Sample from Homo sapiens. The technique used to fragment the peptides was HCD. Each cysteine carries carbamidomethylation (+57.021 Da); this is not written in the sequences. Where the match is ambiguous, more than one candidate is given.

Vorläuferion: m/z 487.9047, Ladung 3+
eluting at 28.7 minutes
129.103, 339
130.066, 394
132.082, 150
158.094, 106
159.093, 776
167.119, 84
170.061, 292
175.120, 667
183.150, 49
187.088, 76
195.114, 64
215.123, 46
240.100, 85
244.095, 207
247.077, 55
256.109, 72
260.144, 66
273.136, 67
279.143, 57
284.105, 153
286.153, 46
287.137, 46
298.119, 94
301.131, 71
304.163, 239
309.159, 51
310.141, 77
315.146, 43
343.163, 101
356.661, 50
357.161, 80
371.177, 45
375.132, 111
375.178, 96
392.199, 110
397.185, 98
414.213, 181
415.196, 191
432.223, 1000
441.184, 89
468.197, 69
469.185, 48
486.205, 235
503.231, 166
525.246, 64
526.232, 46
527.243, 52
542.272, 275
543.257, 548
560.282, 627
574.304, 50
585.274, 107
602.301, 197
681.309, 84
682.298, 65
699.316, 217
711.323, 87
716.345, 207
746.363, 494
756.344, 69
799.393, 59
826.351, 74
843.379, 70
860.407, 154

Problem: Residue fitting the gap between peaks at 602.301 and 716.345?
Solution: Taking the difference yields 114.044, in agreement with asparagine (N), residue mass 114.043.

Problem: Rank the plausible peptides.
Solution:
- KMDQVNWQQER - high

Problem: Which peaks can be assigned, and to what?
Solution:
* 158.094 = y1-NH3
* 159.093 = immonium W
* 175.120 = y1
* 244.095 = int(DQ)
* 247.077 = int(MD)
* 260.144 = b2
* 273.136 = int(NW-CO)
* 286.153 = y2-H2O
* 287.137 = y2-NH3
* 301.131 = int(NW)
* 304.163 = y2
* 315.146 = int(WQ)
* 343.163 = int(DQV)
* 357.161 = b3-H2O
* 414.213 = y3-H2O
* 415.196 = y3-NH3
* 432.223 = y3
* 486.205 = b4-NH3
* 503.231 = b4
* 542.272 = y4-H2O
* 543.257 = y4-NH3
* 560.282 = y4
* 574.304 = a5
* 585.274 = b5-NH3
* 602.301 = b5
* 699.316 = b6-NH3
* 716.345 = b6
* 746.363 = y5
* 843.379 = y6-NH3
* 860.407 = y6

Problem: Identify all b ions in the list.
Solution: b2, b4, b5 and b6.

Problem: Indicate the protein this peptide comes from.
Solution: HBS1-like protein (HBS1L, Q9Y450), residues 407 to 417.

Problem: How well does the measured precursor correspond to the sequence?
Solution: The expected m/z is 487.9016, making the error +6.3 ppm.

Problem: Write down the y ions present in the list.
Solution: y1, y2, y3, y4, y5 and y6.